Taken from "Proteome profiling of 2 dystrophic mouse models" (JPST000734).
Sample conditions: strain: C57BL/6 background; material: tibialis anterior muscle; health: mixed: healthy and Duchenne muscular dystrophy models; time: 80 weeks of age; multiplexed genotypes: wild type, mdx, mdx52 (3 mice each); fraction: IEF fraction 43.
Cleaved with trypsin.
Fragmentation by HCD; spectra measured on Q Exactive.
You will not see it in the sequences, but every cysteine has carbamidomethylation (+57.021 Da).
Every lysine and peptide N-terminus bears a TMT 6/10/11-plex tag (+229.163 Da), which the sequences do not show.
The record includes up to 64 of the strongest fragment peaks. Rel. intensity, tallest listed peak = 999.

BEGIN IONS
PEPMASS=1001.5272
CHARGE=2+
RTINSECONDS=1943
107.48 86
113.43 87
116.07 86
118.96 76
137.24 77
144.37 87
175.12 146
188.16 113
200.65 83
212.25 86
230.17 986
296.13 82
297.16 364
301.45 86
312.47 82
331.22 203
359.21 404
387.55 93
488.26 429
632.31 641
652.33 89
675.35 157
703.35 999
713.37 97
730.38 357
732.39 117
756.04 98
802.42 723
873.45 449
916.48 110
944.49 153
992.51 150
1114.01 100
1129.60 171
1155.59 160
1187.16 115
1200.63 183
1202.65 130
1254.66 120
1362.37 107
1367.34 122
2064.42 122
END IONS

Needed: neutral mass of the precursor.
The expression (m/z − 1.00728) × 2 evaluates to 2001.040 Da.

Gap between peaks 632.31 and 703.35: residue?
The distance between the peaks is 71.04, which fits the residue mass of alanine (A), 71.04.

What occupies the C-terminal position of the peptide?
R = arginine.

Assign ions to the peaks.
- y1, 175.12
- intact tag, 230.17
- int PAQ, 297.16
- a1, 331.22
- b1, 359.21
- b2, 488.26
- b4, 632.31
- a5, 675.35
- b5, 703.35
- y7, 730.38
- b6, 802.42
- b7, 873.45
- y9, 916.48
- b8, 944.49
- precursor-H2O^2, 992.51
- y12, 1129.60
- b11-H2O, 1155.59
- y13, 1200.63
- b12-H2O, 1254.66

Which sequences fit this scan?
{"EESGAVAAAASVPAQSTAR": 0.99}

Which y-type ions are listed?
y1, y7, y9, y12 and y13.

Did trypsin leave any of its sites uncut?
No, none.